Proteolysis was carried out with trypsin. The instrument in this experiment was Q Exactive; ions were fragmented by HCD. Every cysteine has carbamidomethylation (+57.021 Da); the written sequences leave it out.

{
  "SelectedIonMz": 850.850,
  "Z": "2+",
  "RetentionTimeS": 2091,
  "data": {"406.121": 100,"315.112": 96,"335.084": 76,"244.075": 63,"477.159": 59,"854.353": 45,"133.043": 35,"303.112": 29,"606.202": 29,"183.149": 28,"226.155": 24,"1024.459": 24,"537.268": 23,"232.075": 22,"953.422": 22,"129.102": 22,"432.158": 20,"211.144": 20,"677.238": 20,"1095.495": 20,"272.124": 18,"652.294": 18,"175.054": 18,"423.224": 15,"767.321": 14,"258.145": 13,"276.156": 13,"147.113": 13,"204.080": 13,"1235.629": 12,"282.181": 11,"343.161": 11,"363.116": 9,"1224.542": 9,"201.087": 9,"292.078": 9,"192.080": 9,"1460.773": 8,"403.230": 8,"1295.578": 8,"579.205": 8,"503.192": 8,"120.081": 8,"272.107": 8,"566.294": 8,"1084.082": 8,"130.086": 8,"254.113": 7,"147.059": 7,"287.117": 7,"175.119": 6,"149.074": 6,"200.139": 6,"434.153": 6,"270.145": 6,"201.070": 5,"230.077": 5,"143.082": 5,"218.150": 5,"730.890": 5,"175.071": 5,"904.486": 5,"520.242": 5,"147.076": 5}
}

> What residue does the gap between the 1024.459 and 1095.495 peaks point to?
Observed difference: 71.036. Matching residue: alanine (A). Residue mass: 71.037.

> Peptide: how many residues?
A total of 15 residues.

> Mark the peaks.
120.08 [immonium F]; 129.10 [y1-H2O]; 130.09 [y1-NH3]; 133.04 [immonium C(cam)]; 143.08 [internal AA]; 147.06 [a1]; 147.11 [y1]; 175.05 [b1]; 201.09 [internal AE]; 204.08 [internal CA-CO]; 230.08 [internal DN]; 232.08 [internal CA]; 254.11 [internal AAE-H2O]; 258.15 [y2-H2O]; 272.12 [internal AAE]; 276.16 [y2]; 303.11 [internal CAA]; 335.08 [b2]; 343.16 [internal AAEA]; 406.12 [b3]; 423.22 [y3]; 432.16 [internal CAAE]; 477.16 [b4]; 520.24 [y4-NH3]; 537.27 [y4]; 606.20 [b5]; 652.29 [y5]; 677.24 [b6]; 767.32 [y6]; 854.35 [y7]; 953.42 [y8]; 1024.46 [y9]; 1095.50 [y10]; 1224.54 [y11]; 1295.58 [y12]

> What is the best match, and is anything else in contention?
[+43.0058]-MCAAEAAVSDDNFEK [high, 90%]

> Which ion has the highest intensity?
m/z 406.121: b3, the first 3 residues (MCA), charge 1+.